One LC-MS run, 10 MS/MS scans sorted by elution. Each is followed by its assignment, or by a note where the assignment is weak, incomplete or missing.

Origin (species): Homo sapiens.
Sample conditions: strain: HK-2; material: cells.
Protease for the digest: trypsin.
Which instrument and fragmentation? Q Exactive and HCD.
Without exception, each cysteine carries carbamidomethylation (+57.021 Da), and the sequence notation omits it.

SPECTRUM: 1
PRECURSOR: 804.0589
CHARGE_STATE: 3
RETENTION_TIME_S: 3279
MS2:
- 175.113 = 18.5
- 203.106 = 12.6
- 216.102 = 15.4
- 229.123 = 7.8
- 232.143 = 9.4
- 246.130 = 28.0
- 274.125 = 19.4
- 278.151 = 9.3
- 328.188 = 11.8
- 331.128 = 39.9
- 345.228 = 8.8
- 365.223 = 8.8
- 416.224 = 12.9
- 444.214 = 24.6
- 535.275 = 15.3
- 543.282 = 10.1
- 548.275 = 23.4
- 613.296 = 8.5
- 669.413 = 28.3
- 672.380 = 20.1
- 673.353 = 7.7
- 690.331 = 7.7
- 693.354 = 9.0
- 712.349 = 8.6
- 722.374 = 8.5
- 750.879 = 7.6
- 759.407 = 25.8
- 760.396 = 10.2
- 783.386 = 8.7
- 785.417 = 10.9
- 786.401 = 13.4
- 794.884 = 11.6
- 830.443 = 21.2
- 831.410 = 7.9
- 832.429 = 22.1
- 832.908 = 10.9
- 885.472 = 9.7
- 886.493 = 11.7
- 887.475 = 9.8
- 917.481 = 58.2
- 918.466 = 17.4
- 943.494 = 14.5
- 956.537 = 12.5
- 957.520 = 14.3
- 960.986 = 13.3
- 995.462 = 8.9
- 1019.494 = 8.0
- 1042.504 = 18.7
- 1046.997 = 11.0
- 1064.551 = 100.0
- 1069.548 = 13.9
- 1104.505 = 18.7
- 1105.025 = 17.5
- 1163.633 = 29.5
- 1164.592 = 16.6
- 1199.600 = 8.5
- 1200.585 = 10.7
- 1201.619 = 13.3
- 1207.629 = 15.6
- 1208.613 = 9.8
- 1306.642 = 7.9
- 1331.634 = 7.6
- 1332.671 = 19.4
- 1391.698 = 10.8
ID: TTDGDSGIYGHVTYHIVNDFAK
Conf.: very high
Theoretical neutral mass: 2409.1237 Da
Error: +12.9 ppm
Order not fixed by the main ion series: G4-D5, G7-I8, H11-V12, T13-Y14, H15-I16, V17-D19, F20-K22
What each peak is: b2 203.106, y3 365.223, y6 693.354, y12++ 722.374, y13++ 750.879, y14++ 832.429, y16++ 917.481, y8 943.494, y17++ 960.986, y19++ 1046.997, y20++ 1104.505, y10 1207.629

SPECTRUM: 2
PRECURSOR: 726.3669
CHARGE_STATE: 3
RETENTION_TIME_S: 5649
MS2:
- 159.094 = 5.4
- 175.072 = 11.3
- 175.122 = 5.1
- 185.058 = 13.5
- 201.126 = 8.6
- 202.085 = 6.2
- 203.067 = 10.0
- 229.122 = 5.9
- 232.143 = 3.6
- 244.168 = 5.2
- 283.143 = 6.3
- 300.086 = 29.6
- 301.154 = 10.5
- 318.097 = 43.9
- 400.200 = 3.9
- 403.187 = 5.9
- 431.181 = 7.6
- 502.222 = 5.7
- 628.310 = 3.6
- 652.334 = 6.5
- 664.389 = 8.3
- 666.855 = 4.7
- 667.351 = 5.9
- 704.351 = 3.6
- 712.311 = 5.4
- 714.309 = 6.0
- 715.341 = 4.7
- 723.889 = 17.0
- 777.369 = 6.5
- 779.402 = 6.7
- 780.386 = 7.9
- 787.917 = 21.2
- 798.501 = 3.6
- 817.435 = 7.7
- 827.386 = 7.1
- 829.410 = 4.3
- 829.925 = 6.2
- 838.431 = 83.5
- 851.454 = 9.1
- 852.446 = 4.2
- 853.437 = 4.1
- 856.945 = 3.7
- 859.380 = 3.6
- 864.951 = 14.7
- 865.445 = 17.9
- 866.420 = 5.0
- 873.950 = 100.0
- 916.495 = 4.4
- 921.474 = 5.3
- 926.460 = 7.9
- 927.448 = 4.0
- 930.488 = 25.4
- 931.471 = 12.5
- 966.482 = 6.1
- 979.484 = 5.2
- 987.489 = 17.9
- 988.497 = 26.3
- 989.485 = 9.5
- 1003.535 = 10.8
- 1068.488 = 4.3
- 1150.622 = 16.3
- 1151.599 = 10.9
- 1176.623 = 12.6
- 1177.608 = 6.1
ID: DSDLATQNRPLWQCFLGR
Conf.: very high
Theoretical neutral mass: 2176.0484 Da
Error: +14.0 ppm
Order not fixed by the main ion series: D1-S2, P10-L11, C14-L16
What each peak is: W immonium 159.094, a2 175.072, y1 175.122, b2-H2O 185.058, int(DL-CO) 201.126, b2 203.067, int(DL) 229.122, y2 232.143, b3-H2O 300.086, b3 318.097, a4 403.187, b4 431.181, b5 502.222, y5 652.334, y10++ 666.855, b7-NH3 714.309, y11++ 723.889, y12-NH3++ 779.402, y6 780.386, y12++ 787.917, y13-H2O++ 829.410, y13-NH3++ 829.925, y13++ 838.431, y14-H2O++ 864.951, y14-NH3++ 865.445, y14++ 873.950, y15-H2O++ 921.474, y15++ 930.488, y7 966.482, y16-NH3++ 979.484, y9 1176.623
Likely co-fragmented peptide: NSVFSVLDEEIAK, charge 2, m/z 725.89; its peaks: b2 202.085, b3 301.154, y6 704.351, y7 817.435, y9 1003.535

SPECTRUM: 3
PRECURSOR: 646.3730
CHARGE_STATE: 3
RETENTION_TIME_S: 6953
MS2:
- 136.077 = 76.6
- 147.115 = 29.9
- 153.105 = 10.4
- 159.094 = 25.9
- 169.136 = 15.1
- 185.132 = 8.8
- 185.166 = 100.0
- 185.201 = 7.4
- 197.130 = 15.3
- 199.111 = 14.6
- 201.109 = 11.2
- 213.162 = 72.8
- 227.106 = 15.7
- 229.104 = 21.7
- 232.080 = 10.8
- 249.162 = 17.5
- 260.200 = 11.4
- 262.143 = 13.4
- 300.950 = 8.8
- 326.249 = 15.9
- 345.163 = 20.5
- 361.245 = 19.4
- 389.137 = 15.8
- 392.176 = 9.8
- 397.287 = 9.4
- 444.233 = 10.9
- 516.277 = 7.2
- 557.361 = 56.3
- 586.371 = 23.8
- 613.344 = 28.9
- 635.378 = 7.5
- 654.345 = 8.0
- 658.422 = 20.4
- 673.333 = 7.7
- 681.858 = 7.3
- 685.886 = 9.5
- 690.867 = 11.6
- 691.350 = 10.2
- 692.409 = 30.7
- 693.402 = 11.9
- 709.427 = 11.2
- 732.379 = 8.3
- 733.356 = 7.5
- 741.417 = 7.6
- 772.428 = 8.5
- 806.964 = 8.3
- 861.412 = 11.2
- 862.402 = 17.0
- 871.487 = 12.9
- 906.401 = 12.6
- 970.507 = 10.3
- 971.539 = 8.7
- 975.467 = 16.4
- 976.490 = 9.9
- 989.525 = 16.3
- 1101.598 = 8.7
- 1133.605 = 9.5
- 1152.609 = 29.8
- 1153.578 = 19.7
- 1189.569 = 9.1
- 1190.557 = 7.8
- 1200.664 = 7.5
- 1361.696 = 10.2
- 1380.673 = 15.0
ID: VPELQGLVTEHVFLLDK
Conf.: high
Theoretical neutral mass: 1936.0670 Da
Error: +15.6 ppm
Order not fixed by the main ion series: E3-Q5, G6-L7, T9-E10, H11-V12, F13-L15
What each peak is: y1 147.115, a2 169.136, b2 197.130, y2 262.143, y16+++ 613.344, y5 635.378, y12++ 685.886, y13-NH3++ 741.417, y7 871.487, y9 1101.598, y10 1200.664

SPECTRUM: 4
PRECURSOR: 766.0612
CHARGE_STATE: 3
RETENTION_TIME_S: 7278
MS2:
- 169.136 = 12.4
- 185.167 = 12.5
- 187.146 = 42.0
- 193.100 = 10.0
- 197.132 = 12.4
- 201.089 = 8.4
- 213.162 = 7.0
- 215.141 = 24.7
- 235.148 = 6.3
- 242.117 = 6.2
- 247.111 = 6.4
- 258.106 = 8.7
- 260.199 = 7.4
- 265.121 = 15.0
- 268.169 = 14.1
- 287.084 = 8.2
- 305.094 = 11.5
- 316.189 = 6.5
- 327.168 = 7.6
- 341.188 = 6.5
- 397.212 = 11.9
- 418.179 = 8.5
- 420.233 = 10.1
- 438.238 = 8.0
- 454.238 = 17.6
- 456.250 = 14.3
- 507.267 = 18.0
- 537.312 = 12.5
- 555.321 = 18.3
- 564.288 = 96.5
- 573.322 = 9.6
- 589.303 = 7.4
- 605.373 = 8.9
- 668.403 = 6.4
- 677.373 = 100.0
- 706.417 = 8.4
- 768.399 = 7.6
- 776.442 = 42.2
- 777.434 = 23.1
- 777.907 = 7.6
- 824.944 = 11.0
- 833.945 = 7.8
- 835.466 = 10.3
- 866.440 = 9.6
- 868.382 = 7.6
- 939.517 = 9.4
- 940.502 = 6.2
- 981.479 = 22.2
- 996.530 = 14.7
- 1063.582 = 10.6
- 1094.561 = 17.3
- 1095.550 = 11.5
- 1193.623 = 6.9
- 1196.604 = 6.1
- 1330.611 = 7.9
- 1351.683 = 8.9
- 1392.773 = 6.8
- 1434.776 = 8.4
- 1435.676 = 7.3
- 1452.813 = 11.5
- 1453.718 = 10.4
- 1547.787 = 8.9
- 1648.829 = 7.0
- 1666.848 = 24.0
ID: EYLCNLHGFVDIETPTLFK
Conf.: low
What each peak is: a2 265.121, y5 605.373, y6 706.417, y7 835.466, y9 1063.582, b11-H2O 1330.611

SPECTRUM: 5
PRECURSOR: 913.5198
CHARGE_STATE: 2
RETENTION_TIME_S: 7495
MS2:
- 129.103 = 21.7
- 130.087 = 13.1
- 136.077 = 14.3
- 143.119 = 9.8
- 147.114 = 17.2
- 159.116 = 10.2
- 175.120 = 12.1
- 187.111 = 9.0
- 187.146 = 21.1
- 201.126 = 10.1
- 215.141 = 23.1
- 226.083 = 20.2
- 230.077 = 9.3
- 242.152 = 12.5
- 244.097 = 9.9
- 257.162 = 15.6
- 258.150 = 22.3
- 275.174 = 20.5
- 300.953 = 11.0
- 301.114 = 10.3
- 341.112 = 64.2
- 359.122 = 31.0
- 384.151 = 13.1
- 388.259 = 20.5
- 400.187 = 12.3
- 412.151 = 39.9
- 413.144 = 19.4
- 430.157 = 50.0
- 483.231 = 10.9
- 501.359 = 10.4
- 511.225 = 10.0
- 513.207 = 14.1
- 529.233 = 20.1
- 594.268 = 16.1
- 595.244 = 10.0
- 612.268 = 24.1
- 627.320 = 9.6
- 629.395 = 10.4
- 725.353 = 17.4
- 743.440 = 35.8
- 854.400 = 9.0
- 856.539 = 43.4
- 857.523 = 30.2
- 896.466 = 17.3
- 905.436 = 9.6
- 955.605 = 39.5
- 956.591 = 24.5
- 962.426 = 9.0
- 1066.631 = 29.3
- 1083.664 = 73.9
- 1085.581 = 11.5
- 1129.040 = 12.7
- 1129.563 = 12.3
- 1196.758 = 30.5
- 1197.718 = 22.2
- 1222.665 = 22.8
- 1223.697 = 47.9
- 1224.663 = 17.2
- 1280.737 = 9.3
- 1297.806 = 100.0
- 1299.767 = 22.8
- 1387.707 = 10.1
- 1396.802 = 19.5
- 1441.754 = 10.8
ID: ENDAVTIQVLNQLIQK
Conf.: very high
Theoretical neutral mass: 1824.9945 Da
Error: +16.7 ppm
Order not fixed by the main ion series: E1-N2, Q12-L13
What each peak is: y1-H2O 129.103, y1-NH3 130.087, y1 147.114, int(TI-CO) 187.146, int(VT) 201.126, int(TI) 215.141, b2-H2O 226.083, int(IQ) 242.152, b2 244.097, y2-H2O 257.162, y2-NH3 258.150, y2 275.174, b3-H2O 341.112, b3 359.122, y3 388.259, int(NDAV) 400.187, b4-H2O 412.151, b4 430.157, b5-H2O 511.225, b5 529.233, b6-H2O 612.268, y5 629.395, b7-H2O 725.353, y6 743.440, b8-NH3 854.400, y7 856.539, y8 955.605, y9-NH3 1066.631, y9 1083.664, y10 1196.758, y11-NH3 1280.737, y11 1297.806

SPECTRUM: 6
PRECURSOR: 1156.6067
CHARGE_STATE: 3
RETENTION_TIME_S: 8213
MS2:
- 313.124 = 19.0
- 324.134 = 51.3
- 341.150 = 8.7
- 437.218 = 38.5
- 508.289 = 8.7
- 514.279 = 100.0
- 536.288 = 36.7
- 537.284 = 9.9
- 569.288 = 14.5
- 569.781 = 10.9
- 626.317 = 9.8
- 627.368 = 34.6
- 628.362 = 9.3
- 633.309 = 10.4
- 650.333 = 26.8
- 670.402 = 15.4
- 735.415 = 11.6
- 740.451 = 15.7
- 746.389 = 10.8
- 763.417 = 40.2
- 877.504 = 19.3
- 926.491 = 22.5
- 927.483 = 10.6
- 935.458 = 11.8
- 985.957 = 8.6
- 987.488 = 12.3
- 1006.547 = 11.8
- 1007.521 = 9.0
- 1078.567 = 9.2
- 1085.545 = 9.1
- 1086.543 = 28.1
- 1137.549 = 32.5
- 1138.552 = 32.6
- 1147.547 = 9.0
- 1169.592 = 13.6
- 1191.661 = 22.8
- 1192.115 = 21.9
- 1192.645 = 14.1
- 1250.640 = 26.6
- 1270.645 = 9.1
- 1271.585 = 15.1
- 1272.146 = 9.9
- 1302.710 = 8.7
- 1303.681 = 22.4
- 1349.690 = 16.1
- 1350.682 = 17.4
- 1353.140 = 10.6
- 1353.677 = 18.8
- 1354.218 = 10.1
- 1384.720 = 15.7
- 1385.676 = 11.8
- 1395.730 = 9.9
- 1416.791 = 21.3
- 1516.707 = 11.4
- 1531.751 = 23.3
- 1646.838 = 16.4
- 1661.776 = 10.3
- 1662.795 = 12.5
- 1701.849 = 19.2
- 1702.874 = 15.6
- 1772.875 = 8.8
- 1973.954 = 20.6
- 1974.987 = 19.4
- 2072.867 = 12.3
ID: GHELVNIYCPIVVSNAGLFNTYEHLLPGNAR
Conf.: very high
Theoretical neutral mass: 3466.7456 Da
Error: +15.2 ppm
Order not fixed by the main ion series: G1-E3, P10-I11, S14-N15, G17-L18, P27-R31
What each peak is: b3 324.134, b4 437.218, a5 508.289, y5 514.279, b5 536.288, y6 627.368, b6-NH3 633.309, b6 650.333, y7 740.451, b7-NH3 746.389, b7 763.417, y8 877.504, b8 926.491, y17-NH3++ 935.458, y18++ 987.488, y9 1006.547, y20++ 1086.543, y10 1169.592, y22++ 1191.661, y11 1270.645, y12 1384.720, b12 1395.730, y13 1531.751, y15 1701.849, y16 1772.875, y18 1973.954

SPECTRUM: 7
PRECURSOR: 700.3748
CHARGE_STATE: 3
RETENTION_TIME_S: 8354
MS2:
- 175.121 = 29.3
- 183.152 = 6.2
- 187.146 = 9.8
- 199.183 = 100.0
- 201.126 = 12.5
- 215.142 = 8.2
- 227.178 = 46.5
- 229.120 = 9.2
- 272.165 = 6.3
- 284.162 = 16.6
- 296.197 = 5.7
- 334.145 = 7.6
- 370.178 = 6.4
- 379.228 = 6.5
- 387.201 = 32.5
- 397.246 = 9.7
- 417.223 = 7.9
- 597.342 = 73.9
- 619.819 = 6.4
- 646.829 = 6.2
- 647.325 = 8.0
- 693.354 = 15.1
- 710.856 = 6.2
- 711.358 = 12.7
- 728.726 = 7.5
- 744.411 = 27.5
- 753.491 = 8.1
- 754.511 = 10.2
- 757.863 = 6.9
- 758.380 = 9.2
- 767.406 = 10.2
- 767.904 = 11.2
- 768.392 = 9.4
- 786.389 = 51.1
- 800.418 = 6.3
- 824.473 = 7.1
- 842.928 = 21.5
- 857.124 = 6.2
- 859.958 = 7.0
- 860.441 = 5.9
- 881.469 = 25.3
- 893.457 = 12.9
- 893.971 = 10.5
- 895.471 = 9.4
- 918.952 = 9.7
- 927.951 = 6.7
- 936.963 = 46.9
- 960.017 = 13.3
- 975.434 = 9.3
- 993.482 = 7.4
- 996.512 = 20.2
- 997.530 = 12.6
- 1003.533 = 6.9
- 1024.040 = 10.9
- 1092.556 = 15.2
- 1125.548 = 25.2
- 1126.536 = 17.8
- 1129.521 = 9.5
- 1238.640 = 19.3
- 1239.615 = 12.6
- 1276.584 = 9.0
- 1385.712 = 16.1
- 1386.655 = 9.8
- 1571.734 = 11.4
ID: LLSTLGEFLEDHFPLPDR
Conf.: very high
Theoretical neutral mass: 2098.0735 Da
Error: +13.8 ppm
Order not fixed by the main ion series: P16-D17
What each peak is: y1 175.121, int(TL-CO) 187.146, a2 199.183, int(LS) 201.126, int(TL) 215.142, b2 227.178, int(TLG) 272.165, b3-H2O 296.197, int(GEF) 334.145, y3-NH3 370.178, y3 387.201, b4-H2O 397.246, y5 597.342, y10++ 619.819, y11++ 693.354, y6 744.411, y12++ 757.863, y13++ 786.389, b14++ 800.418, y14++ 842.928, y7 881.469, y15++ 893.457, y16-H2O++ 927.951, y16++ 936.963, y8 996.512, y9 1125.548, y10 1238.640, y11 1385.712

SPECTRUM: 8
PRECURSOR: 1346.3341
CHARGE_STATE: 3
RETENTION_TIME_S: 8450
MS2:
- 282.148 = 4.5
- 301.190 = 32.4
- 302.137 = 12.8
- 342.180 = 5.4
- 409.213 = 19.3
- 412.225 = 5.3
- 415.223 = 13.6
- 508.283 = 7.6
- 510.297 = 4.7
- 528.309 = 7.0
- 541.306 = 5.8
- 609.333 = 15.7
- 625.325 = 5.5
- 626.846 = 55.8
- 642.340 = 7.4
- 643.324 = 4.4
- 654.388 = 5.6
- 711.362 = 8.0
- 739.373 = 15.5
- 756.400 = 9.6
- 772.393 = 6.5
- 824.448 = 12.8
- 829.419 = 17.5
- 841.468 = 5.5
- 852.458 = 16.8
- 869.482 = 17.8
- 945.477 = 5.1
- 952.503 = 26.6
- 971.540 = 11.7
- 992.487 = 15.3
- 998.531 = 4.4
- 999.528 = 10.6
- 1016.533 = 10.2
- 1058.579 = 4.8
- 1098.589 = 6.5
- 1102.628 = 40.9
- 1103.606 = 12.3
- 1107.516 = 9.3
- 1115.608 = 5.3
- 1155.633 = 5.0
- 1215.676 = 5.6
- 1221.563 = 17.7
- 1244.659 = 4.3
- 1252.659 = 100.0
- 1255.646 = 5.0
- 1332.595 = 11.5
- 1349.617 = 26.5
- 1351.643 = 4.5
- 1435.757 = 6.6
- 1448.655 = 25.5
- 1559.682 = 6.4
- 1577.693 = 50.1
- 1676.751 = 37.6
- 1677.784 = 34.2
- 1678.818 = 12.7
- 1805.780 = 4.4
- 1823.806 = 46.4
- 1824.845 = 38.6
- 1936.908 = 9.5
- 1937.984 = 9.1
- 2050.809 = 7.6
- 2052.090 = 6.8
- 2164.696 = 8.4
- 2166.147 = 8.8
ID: SPVSGILFNNEMDDFSSPSITNEFGVPPSPANFIQPGK
Conf.: low
What each peak is: int(PPS) 282.148, y3 301.190, y4-NH3 412.225, b6 541.306, y12++ 626.846, b7 654.388, y9 971.540, y19-NH3++ 998.531, y10 1058.579, y11 1155.633, b17-NH3 1823.806

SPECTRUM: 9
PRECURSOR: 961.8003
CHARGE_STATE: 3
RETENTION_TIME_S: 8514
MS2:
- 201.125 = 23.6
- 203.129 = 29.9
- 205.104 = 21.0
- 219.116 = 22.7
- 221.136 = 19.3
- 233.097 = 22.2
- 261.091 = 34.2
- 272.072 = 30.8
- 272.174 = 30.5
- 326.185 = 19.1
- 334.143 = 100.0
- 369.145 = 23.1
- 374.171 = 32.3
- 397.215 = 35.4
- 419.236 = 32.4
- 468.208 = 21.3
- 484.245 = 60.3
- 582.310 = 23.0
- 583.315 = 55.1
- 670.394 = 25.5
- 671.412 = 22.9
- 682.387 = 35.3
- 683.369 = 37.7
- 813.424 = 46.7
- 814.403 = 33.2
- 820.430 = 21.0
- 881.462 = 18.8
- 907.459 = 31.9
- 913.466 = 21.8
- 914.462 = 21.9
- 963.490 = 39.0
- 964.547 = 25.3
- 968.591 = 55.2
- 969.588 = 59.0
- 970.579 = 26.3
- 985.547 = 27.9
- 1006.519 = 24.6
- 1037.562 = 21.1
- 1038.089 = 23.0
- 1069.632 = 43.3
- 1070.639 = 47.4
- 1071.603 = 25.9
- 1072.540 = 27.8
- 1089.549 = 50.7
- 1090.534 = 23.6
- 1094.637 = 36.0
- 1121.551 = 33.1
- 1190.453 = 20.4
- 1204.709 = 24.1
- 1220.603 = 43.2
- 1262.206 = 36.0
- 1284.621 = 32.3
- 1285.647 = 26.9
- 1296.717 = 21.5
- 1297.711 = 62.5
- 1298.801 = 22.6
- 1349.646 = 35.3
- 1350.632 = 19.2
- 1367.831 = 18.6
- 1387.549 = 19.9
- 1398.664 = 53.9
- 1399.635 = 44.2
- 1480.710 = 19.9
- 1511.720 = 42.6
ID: FADIYMASLSCLLNYDVSHTFYPR
Conf.: high
Theoretical neutral mass: 2882.3408 Da
Error: +13.3 ppm
Order not fixed by the main ion series: F1-A2, I4-L12, F21-Y22, P23-R24
What each peak is: b2 219.116, y2 272.174, b3 334.143, y4 582.310, y5 683.369, y6 820.430, y7 907.459, y8 1006.519, y9 1121.551, y10 1284.621, y11 1398.664, y12 1511.720

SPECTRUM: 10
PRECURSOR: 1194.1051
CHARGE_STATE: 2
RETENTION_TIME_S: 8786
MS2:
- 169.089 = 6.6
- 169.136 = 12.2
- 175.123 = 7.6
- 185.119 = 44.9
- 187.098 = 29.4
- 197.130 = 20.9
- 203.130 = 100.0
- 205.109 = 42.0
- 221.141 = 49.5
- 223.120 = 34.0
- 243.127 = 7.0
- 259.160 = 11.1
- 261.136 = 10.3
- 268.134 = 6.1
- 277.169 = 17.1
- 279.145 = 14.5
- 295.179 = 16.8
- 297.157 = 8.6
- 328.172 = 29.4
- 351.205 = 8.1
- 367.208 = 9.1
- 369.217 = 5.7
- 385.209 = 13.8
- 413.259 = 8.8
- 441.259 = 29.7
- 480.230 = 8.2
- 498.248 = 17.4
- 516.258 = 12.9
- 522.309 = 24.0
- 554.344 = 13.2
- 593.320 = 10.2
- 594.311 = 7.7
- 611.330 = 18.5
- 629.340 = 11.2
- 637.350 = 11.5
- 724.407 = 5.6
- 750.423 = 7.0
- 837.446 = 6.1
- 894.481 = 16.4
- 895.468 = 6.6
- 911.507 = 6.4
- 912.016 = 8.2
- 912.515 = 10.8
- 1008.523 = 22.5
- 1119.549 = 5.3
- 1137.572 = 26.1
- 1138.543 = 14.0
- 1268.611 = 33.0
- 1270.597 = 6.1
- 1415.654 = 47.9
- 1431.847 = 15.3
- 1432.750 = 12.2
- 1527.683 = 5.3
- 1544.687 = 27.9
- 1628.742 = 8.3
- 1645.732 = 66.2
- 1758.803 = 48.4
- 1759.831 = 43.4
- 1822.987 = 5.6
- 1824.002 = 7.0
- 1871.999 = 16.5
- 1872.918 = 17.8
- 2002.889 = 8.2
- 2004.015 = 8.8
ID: STPVMIITEFMENGSLDSFLR
Conf.: very high
Theoretical neutral mass: 2386.1549 Da
Error: +17.1 ppm
Order not fixed by the main ion series: S1-V4, S18-L20
What each peak is: y1 175.123, b3-H2O 268.134, int(PVM) 328.172, b4-H2O 367.208, b4 385.209, int(PVMI) 441.259, b5-H2O 498.248, b5 516.258, y4 522.309, int(PVMII) 554.344, b6-H2O 611.330, b6 629.340, y5 637.350, b7-H2O 724.407, y6 750.423, y7 837.446, y8 894.481, y9 1008.523, y10-H2O 1119.549, y10 1137.572, y11 1268.611, y12 1415.654, y13-NH3 1527.683, y13 1544.687, y14-NH3 1628.742, y14 1645.732, y15 1758.803